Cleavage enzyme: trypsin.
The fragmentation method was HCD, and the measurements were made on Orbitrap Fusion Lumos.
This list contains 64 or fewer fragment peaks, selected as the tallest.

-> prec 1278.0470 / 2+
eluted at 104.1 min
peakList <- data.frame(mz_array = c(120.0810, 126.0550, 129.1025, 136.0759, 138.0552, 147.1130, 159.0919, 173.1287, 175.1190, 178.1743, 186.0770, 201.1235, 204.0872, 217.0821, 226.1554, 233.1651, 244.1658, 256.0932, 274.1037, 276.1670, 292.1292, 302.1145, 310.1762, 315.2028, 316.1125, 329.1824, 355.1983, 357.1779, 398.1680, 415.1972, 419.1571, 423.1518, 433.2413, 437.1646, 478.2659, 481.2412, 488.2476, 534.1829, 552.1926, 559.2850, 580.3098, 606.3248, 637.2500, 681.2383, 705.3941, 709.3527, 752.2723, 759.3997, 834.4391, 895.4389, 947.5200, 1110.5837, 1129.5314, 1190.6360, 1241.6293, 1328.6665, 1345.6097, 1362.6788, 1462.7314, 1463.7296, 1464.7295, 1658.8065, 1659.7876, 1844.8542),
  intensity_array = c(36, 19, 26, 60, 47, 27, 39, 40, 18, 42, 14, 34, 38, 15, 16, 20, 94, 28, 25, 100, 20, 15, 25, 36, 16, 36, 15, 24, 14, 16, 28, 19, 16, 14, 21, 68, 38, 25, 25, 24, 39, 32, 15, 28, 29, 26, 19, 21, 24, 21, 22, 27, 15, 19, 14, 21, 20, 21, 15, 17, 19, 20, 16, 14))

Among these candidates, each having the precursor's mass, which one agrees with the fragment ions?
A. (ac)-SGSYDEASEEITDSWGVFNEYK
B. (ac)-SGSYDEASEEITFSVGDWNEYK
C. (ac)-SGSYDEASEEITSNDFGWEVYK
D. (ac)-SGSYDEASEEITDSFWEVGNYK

Option D. b and y ions that find a matching peak: 9 for A, 8 for B, 8 for C and 13 for D.

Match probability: 0.99
Explained peaks:
m/z 120.0810: immonium F
m/z 129.1025: y1-H2O
m/z 136.0759: immonium Y
m/z 147.1130: y1
m/z 159.0919: immonium W
m/z 256.0932: b3-H2O
m/z 274.1037: b3
m/z 310.1762: y2
m/z 316.1125: internal DEA
m/z 415.1972: internal WEV
m/z 419.1571: b4-H2O
m/z 423.1518: internal GSYD
m/z 437.1646: b4
m/z 481.2412: y4
m/z 534.1829: b5-H2O
m/z 552.1926: b5
m/z 580.3098: y5
m/z 681.2383: b6
m/z 709.3527: y6
m/z 752.2723: b7
m/z 895.4389: y7
m/z 1129.5314: y9
m/z 1345.6097: y11
Probably co-isolated: SIQYTDAGEYIC(cam)TASNTIGQDSQSMYLEVQYAPK, charge 3, m/z 1277.92; its peaks: b2 201.1235, y2 244.1658, y3 315.2028, b3 329.1824, y4 478.2659, y5 606.3248, y6 705.3941, y7 834.4391, y8 947.5200, y9 1110.5837, y10 1241.6293